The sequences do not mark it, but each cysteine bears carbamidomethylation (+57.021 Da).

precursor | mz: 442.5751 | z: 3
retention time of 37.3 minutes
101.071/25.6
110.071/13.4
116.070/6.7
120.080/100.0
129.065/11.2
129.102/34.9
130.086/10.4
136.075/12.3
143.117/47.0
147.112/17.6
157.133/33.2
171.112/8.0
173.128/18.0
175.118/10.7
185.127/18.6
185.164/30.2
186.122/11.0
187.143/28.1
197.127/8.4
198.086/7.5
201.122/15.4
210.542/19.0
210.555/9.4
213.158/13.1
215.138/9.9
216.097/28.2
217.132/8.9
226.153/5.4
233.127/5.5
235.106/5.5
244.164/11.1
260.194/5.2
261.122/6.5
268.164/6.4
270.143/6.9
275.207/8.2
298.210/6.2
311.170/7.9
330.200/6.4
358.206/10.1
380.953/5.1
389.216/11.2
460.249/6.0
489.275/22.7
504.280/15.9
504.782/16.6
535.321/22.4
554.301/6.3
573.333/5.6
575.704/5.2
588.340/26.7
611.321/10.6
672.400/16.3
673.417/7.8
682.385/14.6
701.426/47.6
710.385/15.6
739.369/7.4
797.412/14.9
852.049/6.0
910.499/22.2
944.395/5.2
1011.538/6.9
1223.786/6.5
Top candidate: TNVTLDFPYKK - very high
Chemical formula: C62H96N14O18
Backbone bonds with an ion: 8 of 10
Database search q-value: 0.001
Assignments:
y1	147.112
y2	275.207
y4	535.321
y4^2	268.164
y5	682.385
y6	797.412
y7	910.499
y8	1011.538
b2	216.097
y1-18	129.102
y1-17	130.086
b2-18	198.086
PYK internal	389.216
immonium F	120.080
immonium Y	136.075

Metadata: Sampled organism(s): Actinia fragacea. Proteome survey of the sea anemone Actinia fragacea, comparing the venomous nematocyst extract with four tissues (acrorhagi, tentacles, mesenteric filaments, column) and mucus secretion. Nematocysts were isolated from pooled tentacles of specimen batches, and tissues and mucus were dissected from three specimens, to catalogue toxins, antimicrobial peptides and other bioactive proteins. Digest: trypsin. The peptides were measured on Q Exactive HF.